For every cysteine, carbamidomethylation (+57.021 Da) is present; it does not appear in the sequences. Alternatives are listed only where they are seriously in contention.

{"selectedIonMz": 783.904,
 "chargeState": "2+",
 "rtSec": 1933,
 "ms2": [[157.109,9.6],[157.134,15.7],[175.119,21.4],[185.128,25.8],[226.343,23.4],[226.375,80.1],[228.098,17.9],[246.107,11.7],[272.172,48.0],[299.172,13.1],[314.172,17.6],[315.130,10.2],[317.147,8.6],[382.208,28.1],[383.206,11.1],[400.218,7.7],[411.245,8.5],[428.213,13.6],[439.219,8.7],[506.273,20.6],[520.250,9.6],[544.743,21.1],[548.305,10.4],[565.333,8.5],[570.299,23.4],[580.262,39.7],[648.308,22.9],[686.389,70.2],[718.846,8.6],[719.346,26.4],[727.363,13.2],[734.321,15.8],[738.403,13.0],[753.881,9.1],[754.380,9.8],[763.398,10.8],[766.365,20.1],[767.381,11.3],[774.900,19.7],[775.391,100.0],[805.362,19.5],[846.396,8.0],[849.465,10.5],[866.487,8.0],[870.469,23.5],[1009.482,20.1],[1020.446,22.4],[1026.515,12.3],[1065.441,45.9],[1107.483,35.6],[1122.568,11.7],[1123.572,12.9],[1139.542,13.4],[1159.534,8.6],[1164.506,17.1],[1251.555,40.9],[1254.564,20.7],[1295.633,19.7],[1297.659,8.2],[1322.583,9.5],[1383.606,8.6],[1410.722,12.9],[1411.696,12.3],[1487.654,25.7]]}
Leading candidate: LGQELCGMLHRPR
Certainty: 0.99
Mods: only the fixed ones
Theoretical neutral mass: 1565.7919 Da
Matched intensity: 33%
Bonds covered: 9 of 12
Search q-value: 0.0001
Organism: Homo sapiens
Peak annotations:
  157.109 y1-H2O
  175.119 y1
  272.172 y2
  299.172 b3
  315.130 internal-GQE
  400.218 a4
  411.245 y3-NH3
  428.213 b4
  548.305 y4-NH3
  565.333 y4
  570.299 y9²⁺
  718.846 y12-NH3²⁺
  727.363 y12²⁺
  774.900 p-H2O²⁺
  775.391 p-NH3²⁺
  849.465 y7-NH3
  866.487 y7
  1009.482 y8-NH3
  1026.515 y8
  1122.568 y9-NH3
  1123.572 y9-NH3 iso1
  1139.542 b10
  1295.633 b11

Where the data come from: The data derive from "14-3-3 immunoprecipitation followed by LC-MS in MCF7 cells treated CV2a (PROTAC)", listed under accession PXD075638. Species of origin: Homo sapiens. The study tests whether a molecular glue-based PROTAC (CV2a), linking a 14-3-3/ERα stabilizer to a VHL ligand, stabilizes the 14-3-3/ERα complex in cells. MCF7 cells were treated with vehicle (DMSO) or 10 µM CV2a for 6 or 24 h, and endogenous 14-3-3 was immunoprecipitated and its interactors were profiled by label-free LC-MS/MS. Experimental condition: strain: MCF7; material: cells; extract: pan-14-3-3 immunoprecipitation. Proteolysis was carried out with trypsin. MS instrument: Orbitrap Exploris 480 | fragmentation: HCD.